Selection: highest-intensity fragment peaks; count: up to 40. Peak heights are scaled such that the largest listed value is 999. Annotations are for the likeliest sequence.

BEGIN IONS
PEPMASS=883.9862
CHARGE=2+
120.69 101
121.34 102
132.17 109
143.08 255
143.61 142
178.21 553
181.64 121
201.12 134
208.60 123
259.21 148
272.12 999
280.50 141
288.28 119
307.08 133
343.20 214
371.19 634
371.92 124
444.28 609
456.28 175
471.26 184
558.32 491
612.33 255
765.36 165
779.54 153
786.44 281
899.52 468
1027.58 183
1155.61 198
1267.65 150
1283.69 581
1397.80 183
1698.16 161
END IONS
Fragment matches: 444.28 (y4), 558.32 (y5 +N), 786.44 (y7 +DI), 899.52 (y8 +I), 1027.58 (y9 +Q), 1283.69 (y11 +QQ), 143.08 (b2 +AA), 272.12 (b3 +E), 371.19 (b4 +V), 612.33 (b6 +IQ), 343.20 (a4), 201.12 (int. TV)
Peptide: AAEVIQQQIDINPTVK
Confidence in the match: 99%
Alternative assignments: -
Modified residues: none | Theoretical neutral mass: 1765.9574 Da | Mass error: +0.2 ppm | Bond coverage: 10 of 15 | Protein: Tetratricopeptide repeat protein 27 (LOC113508758, A0A7E5X547) | Protein positions: 445-460 | Observed mass: 1765.958 Da

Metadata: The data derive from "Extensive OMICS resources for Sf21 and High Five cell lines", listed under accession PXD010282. Species listed for the study: Spodoptera frugiperda and Trichoplusia ni. The sample: strain: High Five; material: cells; extract: tryptic peptides, high pH reversed-phase prefractionated; method: MaxQuant Andromeda peak list, HCD FTMS. The sample was digested using trypsin. Where isotope peaks gave a fragment's charge, it was converted to its singly charged m/z.